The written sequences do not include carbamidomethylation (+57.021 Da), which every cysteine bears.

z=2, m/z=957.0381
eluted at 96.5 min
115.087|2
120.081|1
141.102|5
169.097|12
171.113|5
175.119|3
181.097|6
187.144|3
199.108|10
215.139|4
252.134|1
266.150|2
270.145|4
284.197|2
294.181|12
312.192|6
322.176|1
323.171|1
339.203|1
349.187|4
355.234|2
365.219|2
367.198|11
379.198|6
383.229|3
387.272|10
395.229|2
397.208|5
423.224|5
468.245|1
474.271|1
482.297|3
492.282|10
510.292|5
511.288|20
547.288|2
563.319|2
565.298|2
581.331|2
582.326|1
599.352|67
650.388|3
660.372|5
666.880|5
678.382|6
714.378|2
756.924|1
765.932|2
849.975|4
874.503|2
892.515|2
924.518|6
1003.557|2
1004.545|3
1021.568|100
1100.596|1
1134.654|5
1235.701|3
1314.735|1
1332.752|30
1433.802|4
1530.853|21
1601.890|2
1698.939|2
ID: LTPAPTPTIPPIDPDVLR, 99%
Chemical formula: C88H145N21O26
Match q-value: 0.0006
From protein: BLOC-1-related complex subunit 6 (Borcs6, Q9D6W8)
Species: Mus musculus
Peptide ends: one end was not made by the enzyme
Order not fixed by the main ion series: L1-T2, P11-I12, P14-D15, V16-L17
Interpreted peaks:
115.087|2 ?
120.081|1 ?
141.102|5 internal PA-28
169.097|12 internal PA
171.113|5 internal TP-28
175.119|3 y1
181.097|6 internal TP-18
187.144|3 a2
199.108|10 internal TP
215.139|4 b2
252.134|1 internal TPA-18
266.150|2 internal PAP
270.145|4 internal TPA
284.197|2 a3
294.181|12 b3-18
312.192|6 b3
322.176|1 ?
323.171|1 ?
339.203|1 ?
349.187|4 ?
355.234|2 a4
365.219|2 b4-18
367.198|11 internal TPAP
379.198|6 ?
383.229|3 b4
387.272|10 y3
395.229|2 ?
397.208|5 internal PTPT
423.224|5 internal PPID
468.245|1 ?
474.271|1 ?
482.297|3 ?
492.282|10 ?
510.292|5 internal PTPTI
511.288|20 y9^2
547.288|2 ?
563.319|2 b6-18
565.298|2 internal PAPTPT
581.331|2 b6
582.326|1 y5-17
599.352|67 y5
650.388|3 a7
660.372|5 b7-18
666.880|5 y12^2
678.382|6 b7
714.378|2 y6
756.924|1 y14-18^2
765.932|2 y14^2
849.975|4 y16^2
874.503|2 b9-18
892.515|2 b9
924.518|6 y8
1003.557|2 y9-18
1004.545|3 y9-17
1021.568|100 y9
1100.596|1 ?
1134.654|5 y10
1235.701|3 y11
1314.735|1 b13
1332.752|30 y12
1433.802|4 y13
1530.853|21 y14
1601.890|2 y15
1698.939|2 y16

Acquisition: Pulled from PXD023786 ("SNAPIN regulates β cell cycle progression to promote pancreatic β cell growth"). Sample species: Mus musculus. The sample: strain: Min6; material: pancreatic beta cell line cells; treatment: anti-Flag pull-down; extract: Flag immunoprecipitation eluate. Digestion was done with trypsin. Fragmentation was carried out by HCD, with Orbitrap Fusion Lumos as the instrument.